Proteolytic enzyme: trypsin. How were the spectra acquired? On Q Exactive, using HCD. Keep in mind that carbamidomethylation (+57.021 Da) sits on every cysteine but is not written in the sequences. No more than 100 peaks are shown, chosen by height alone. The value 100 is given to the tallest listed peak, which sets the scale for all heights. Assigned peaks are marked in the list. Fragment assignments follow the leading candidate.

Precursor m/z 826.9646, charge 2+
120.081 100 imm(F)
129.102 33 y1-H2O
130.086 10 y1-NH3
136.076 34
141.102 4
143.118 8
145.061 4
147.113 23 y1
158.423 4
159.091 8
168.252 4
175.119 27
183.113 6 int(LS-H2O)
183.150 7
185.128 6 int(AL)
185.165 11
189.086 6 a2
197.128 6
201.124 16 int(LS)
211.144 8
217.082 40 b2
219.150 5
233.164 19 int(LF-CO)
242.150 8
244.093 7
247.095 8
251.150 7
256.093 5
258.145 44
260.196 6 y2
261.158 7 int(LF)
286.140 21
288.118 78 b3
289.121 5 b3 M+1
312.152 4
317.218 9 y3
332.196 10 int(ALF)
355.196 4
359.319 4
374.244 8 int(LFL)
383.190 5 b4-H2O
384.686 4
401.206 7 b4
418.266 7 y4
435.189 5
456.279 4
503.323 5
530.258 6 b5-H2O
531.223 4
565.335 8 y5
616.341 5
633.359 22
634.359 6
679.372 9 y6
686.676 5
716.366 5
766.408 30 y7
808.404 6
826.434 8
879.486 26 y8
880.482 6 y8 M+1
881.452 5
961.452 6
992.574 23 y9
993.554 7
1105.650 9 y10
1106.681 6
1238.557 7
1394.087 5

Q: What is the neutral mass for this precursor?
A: 1651.915 Da, from (m/z − 1.00728) × 2.

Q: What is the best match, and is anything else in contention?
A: SEALFLLLSNFTGLK
Conf.: near certain

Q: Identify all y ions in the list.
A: y1, y2, y3, y4, y5, y6, y7, y8, y9 and y10.

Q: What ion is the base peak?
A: m/z 120.081 is assigned as imm(F), that is, the immonium ion of phenylalanine.